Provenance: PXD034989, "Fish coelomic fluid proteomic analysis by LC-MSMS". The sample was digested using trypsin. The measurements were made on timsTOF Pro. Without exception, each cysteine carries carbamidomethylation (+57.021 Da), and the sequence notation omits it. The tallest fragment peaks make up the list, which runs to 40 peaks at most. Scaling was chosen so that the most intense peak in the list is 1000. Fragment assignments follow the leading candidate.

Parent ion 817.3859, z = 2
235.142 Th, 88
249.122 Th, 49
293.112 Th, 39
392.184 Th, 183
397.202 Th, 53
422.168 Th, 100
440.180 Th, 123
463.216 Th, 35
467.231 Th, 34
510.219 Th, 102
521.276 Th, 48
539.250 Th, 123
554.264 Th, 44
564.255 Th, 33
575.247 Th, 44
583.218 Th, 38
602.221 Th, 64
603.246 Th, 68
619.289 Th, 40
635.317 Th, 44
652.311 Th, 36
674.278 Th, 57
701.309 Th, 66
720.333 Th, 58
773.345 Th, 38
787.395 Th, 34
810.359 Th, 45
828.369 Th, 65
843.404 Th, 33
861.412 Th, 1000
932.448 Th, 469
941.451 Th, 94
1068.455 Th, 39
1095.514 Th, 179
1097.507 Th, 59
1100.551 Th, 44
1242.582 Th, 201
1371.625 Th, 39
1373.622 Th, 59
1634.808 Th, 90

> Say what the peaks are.
521.276 -> y4, 635.317 -> y5, 861.412 -> y7, 932.448 -> y8, 1095.514 -> y9, 1242.582 -> y10, 1371.625 -> y11, 392.184 -> b3, 539.250 -> b4, 773.345 -> b6, 843.404 -> y7-H2O, 235.142 -> a2, 293.112 -> internal-YE, 422.168 -> internal-YEF-H2O, 440.180 -> internal-YEF, 602.221 -> internal-PENTC, 603.246 -> internal-YEFY

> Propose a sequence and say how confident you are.
VYEFYAPENTCIK (99%)

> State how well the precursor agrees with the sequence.
Expected m/z 817.3820; deviation +4.8 ppm.

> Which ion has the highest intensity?
The peak at m/z 861.412 is assigned to y7, which represents the last 7 residues (PENTCIK), charge 1+.

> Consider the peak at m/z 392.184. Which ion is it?
Peak m/z 392.184 -> b3: the first 3 residues (VYE), charge 1+.